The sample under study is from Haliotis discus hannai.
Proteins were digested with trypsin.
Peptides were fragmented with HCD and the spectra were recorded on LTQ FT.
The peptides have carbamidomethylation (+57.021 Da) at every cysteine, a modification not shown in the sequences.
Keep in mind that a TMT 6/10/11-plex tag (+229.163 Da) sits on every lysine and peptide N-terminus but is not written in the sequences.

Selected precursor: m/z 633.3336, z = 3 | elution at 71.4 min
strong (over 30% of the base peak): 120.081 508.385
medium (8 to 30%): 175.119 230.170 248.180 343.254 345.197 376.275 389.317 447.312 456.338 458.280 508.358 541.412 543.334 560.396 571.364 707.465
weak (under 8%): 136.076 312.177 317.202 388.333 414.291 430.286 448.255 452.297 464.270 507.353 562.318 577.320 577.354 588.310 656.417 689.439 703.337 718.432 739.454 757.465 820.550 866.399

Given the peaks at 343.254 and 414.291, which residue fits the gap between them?
A difference of 71.037 is observed; it matches alanine (A), residue mass 71.037.

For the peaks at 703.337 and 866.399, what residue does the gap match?
Gap 163.062: tyrosine (Y), residue mass 163.063.

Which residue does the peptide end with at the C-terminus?
Arginine, R.

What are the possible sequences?
LAEITFQYDQVADR - 99%

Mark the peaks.
120.081 -> imm F, 230.170 -> cleaved tag, 543.334 -> b3, 175.119 -> y1, 343.254 -> b1, 136.076 -> imm Y, 739.454 -> b5-H2O, 656.417 -> b4, 757.465 -> b5, 588.310 -> y5, 866.399 -> y7, 414.291 -> b2, 703.337 -> y6

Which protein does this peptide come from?
Paramyosin (A0A286QYA2), residues 58 to 71.

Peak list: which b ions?
b1, b2, b3, b4 and b5.

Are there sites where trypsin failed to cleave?
Missed sites: 0.